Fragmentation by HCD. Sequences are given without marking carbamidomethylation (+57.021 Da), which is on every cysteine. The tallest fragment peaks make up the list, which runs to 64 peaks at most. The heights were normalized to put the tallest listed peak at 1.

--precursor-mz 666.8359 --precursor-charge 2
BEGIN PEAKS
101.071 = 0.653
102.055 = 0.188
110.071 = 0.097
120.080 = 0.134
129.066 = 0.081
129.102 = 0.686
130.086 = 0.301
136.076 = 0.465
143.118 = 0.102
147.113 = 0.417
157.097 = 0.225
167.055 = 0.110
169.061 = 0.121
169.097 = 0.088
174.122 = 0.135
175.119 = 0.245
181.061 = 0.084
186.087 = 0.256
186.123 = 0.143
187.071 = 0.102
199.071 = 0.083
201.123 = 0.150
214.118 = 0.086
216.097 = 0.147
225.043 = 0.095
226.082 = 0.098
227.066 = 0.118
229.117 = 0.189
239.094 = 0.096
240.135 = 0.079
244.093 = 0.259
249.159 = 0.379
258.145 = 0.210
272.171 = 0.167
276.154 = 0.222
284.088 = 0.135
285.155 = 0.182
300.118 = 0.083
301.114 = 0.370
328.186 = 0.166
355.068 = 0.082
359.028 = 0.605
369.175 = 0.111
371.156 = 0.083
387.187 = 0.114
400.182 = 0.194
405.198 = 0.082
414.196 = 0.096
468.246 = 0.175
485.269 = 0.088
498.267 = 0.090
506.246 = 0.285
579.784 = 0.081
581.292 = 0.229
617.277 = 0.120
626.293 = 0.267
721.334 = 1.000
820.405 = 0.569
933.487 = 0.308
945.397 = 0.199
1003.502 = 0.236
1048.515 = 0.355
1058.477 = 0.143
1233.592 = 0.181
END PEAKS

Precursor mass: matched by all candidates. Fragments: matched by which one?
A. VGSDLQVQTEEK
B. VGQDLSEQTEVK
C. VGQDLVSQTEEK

C

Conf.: 99%
Fragment ions: y1 = 147.113, y2 = 276.154, y3 = 405.198, y4 = 506.246, y6 = 721.334, y7 = 820.405, y8 = 933.487, y9 = 1048.515, y11 = 1233.592, b2 = 157.097, b3 = 285.155, b4 = 400.182, y1-NH3 = 130.086, y2-H2O = 258.145, y3-H2O = 387.187, y5-NH3 = 617.277, y10-H2O++ = 579.784, a2 = 129.102, int(GQ) = 186.087, int(DL-CO) = 201.123, int(SQ) = 216.097, int(DL) = 229.117, int(QD) = 244.093, int(GQD) = 301.114, int(DLV) = 328.186, int(GQDL) = 414.196, Q immonium = 101.071, E immonium = 102.055